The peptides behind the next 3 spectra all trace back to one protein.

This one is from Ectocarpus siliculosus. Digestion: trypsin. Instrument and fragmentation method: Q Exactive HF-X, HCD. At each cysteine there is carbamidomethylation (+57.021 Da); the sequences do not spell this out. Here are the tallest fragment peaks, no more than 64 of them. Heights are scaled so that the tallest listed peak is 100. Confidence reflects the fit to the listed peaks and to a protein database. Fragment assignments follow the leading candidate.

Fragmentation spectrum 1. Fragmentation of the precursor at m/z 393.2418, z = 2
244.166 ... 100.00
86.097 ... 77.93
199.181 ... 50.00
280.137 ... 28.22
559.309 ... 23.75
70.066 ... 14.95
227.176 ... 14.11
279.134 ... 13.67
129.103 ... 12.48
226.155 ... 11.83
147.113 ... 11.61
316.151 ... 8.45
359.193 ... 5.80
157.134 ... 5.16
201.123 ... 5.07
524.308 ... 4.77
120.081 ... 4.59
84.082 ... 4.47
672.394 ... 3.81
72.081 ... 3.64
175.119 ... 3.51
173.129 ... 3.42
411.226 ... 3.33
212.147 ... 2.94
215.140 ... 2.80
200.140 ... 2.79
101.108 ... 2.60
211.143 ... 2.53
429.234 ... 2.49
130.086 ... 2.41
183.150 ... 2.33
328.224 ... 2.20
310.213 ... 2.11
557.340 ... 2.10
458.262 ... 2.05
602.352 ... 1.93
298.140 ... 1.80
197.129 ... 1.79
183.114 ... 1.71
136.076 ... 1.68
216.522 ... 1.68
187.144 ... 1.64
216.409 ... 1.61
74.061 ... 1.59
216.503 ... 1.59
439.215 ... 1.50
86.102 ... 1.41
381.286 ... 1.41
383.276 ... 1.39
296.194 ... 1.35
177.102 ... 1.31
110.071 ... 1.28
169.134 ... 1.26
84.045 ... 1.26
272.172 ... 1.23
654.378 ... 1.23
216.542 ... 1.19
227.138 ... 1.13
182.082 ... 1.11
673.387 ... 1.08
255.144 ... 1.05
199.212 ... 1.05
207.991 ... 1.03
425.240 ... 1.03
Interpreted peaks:
147.113	y1
244.166	y2
359.193	y3
458.262	y4
559.309	y5
672.394	y6
227.176	b2
328.224	b3
129.103	y1-18
130.086	y1-17
226.155	y2-18
227.138	y2-17
654.378	y6-18
310.213	b3-18
524.308	b5-18
199.181	a2
173.129	internal TV-28
183.114	internal TV-18
187.144	internal LT-28
197.129	internal LT-18
201.123	internal TV
215.140	internal LT
298.140	internal TVD-18
316.151	internal TVD
429.234	internal LTVD
70.066	P immonium
72.081	V immonium
74.061	T immonium
84.082	K-17 immonium
86.097	L/I immonium
101.108	K immonium
Match: LLTVDPK
Conf.: 99%

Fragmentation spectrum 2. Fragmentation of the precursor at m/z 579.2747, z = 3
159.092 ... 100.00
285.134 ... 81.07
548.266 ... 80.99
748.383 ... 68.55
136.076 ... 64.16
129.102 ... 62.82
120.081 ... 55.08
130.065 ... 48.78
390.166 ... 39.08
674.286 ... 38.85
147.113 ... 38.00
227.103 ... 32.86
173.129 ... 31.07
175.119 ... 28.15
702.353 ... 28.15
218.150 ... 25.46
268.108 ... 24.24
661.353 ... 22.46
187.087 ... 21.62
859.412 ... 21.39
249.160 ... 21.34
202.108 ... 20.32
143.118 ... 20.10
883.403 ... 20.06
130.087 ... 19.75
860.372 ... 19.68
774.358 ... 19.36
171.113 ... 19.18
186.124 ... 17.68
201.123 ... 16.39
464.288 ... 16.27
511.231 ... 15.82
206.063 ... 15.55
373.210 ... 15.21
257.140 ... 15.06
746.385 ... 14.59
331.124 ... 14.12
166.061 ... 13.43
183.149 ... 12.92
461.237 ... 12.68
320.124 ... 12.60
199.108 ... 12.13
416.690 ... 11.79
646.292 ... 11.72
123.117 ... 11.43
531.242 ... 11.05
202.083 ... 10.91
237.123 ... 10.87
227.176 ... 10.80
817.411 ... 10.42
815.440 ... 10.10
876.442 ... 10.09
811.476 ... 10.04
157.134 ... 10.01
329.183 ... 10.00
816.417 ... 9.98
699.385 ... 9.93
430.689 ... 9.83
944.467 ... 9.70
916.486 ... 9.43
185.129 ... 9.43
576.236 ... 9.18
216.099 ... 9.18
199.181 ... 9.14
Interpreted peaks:
147.113	y1
218.150	y2
461.237	y4
548.266	y5
661.353	y6
748.383	y7
876.442	y8
285.134	b2
511.231	b4
860.372	b6
430.689	b6(2+)
129.102	y1-18
130.087	y1-17
201.123	y2-17
329.183	y3-18
531.242	y5-17
859.412	y8-17
257.140	a2
199.108	internal PE-28
202.083	internal SN
216.099	internal QS
227.103	internal PE
331.124	internal SNE
390.166	internal PEY
120.081	F immonium
136.076	Y immonium
159.092	W immonium
Match: FHPEYWQSISNEAK
Conf.: 99%

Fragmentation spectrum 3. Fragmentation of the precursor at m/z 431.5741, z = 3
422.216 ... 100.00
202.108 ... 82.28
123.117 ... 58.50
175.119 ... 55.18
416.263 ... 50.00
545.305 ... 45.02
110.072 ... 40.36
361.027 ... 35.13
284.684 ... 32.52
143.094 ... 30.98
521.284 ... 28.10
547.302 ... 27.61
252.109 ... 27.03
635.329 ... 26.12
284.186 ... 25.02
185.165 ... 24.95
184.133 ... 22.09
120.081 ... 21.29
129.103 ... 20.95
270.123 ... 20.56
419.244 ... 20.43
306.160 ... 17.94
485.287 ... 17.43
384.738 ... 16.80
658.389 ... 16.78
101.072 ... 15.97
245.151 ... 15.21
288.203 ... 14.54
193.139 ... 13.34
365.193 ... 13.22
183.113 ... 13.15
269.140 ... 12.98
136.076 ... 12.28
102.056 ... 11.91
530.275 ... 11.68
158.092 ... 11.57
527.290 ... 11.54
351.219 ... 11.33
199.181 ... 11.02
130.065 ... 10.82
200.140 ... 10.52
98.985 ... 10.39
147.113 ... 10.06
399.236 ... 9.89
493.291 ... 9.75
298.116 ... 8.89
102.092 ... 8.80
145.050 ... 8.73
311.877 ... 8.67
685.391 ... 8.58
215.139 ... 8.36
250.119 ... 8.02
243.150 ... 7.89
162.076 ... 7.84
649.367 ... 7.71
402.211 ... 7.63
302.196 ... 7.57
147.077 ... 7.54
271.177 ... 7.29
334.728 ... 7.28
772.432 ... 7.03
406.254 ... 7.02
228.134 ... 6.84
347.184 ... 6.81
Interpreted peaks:
175.119	y1
288.203	y2
416.263	y3
545.305	y4
658.389	y5
772.432	y6
252.109	b2
365.193	b3
422.216	b4
521.284	b5
635.329	b6
158.092	y1-17
271.177	y2-17
399.236	y3-17
527.290	y4-18
347.184	b3-18
493.291	a5
101.072	Q immonium
102.056	E immonium
110.072	H immonium
Match: HNLGVNLEQLR
Conf.: 99%

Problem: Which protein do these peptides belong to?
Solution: Possible CDPK (CDPK, D8LP07).

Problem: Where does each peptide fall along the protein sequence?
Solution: FHPEYWQSISNEAK (67-80), LLTVDPK (86-92), HNLGVNLEQLR (116-126).

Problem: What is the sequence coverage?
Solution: 21% of the sequence (32 out of 156 residues).